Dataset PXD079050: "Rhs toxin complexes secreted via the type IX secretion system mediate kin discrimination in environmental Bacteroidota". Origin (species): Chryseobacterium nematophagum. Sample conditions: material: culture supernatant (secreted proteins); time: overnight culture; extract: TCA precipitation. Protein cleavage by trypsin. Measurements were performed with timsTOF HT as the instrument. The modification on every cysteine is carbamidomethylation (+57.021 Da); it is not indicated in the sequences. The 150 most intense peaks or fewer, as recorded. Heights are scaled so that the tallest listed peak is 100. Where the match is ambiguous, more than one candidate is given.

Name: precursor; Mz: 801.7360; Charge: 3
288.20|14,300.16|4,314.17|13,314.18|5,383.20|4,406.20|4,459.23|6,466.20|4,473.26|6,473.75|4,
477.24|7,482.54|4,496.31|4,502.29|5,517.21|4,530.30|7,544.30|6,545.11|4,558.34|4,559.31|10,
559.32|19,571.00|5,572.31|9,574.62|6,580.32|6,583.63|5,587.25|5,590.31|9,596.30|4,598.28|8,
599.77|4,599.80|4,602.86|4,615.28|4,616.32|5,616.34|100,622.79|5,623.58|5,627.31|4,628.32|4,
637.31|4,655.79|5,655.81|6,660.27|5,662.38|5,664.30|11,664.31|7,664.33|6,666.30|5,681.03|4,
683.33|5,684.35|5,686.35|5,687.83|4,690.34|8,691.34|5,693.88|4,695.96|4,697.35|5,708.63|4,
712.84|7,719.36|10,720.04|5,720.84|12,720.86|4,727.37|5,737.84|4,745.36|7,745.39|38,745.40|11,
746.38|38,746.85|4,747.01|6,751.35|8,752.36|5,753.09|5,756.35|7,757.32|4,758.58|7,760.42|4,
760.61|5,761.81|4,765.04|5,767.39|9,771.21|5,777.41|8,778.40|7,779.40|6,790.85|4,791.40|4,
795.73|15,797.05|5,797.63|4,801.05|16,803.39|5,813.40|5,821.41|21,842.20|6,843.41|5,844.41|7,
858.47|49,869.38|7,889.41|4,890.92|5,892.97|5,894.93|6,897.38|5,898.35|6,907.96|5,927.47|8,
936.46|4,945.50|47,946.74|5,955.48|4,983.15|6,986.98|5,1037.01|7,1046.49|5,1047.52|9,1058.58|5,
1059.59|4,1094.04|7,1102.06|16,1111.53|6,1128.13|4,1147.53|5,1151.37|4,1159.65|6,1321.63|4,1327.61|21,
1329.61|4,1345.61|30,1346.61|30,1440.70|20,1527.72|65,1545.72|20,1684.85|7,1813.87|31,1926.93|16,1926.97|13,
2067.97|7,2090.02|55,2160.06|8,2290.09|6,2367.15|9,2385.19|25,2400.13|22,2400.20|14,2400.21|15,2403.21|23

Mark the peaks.
y2 +IR 288.20, y4 +VD 502.29, y5 +G 559.32, y6 +G 616.34, y7 +E 745.39, y8 +L 858.47, y9 +S 945.50, y9 2+ 473.26, y10 +I 1058.58, y11 +T 1159.65, y11 2+ 580.32, y15 2+ 778.40, y16 +E 1684.85, y17 +E 1813.87, y18 +L 1926.97, y19 +Y 2090.02, y20 2+ +I 1102.06, b3 +EAI 314.17, b4 +Y 477.24, b5 +L 590.31, b6 +E 719.36, b11 2+ 622.79, b12 +T 1345.61, b14 +IS 1545.72, y6-NH3 2+ 300.16, y7-H2O 727.37, y9-H2O 927.47, y18-NH3 2+ 955.48, y19-NH3 2+ 1037.01, b4-H2O 459.23, b5-H2O 572.31, b12-H2O 1327.61, b12-H2O 2+ 664.30, b13-H2O 1440.70, b13-H2O 2+ 720.84, b14-H2O 1527.72, precursor-H2O 3+ 795.73, internal YLE 406.20, y10 isotope 1059.59, b12 isotope 1346.61

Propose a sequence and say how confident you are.
EAIYLEEGHMATISLEGGVDIR
Conf.: 99%

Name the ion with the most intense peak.
Peak at m/z 616.34, assigned y6: the last 6 residues (GGVDIR), charge 1+.